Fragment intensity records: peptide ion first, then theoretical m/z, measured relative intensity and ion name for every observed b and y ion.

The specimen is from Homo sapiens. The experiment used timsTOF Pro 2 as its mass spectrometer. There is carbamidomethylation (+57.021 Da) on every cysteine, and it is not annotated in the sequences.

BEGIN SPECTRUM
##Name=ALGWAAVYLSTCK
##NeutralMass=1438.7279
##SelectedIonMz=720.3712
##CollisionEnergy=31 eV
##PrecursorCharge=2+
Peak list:
mass=242.150;height=35.0 <b3>, mass=408.191;height=49.2 <y3>, mass=428.229;height=53.8 <b4>, mass=495.223;height=78.7 <y4>, mass=499.266;height=65.5 <b5>
mass=570.303;height=34.5 <b6>, mass=608.307;height=98.5 <y5>, mass=669.372;height=44.7 <b7>, mass=771.371;height=100.0 <y6>, mass=832.435;height=65.0 <b8>
mass=870.439;height=94.9 <y7>, mass=941.476;height=65.0 <y8>, mass=945.519;height=40.1 <b9>, mass=1012.513;height=72.6 <y9>, mass=1198.593;height=43.7 <y10>
mass=1255.614;height=41.6 <y11>
END SPECTRUM

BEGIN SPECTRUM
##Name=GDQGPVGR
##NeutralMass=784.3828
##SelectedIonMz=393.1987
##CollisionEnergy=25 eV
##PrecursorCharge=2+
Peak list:
mass=232.140;height=28.1 <y2>, mass=301.114;height=24.5 <b3>, mass=331.209;height=18.1 <y3>, mass=358.136;height=17.2 <b4>, mass=428.262;height=43.0 <y4>
mass=485.283;height=100.0 <y5>, mass=554.257;height=19.4 <b6>, mass=613.342;height=17.7 <y6>
END SPECTRUM

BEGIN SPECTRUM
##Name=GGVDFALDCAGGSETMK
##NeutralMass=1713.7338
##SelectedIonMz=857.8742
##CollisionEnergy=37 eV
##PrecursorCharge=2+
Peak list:
mass=329.146;height=100.0 <b4>, mass=476.214;height=42.0 <b5>, mass=508.244;height=39.2 <y4>, mass=547.251;height=21.0 <b6>, mass=595.276;height=53.9 <y5>
mass=652.297;height=22.4 <y6>, mass=660.335;height=68.6 <b7>, mass=709.319;height=97.2 <y7>, mass=775.362;height=61.5 <b8>, mass=780.356;height=46.9 <y8>
mass=935.393;height=40.6 <b9>, mass=940.386;height=37.1 <y9>, mass=1006.430;height=8.4 <b10>, mass=1055.413;height=64.4 <y10>, mass=1063.451;height=59.4 <b11>
mass=1120.473;height=37.8 <b12>, mass=1168.497;height=22.4 <y11>, mass=1239.534;height=85.3 <y12>, mass=1336.547;height=17.5 <b14>, mass=1386.603;height=21.0 <y13>
mass=1501.630;height=30.1 <y14>
END SPECTRUM

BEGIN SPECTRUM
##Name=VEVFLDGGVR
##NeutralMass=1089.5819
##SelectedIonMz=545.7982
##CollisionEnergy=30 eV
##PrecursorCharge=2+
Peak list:
mass=328.187;height=64.7 <b3>, mass=331.209;height=49.2 <y3>, mass=388.230;height=48.3 <y4>, mass=475.255;height=12.9 <b4>, mass=503.257;height=60.7 <y5>
mass=616.341;height=40.8 <y6>, mass=703.366;height=38.8 <b6>, mass=763.410;height=57.7 <y7>, mass=862.478;height=100.0 <y8>, mass=991.521;height=80.6 <y9>
END SPECTRUM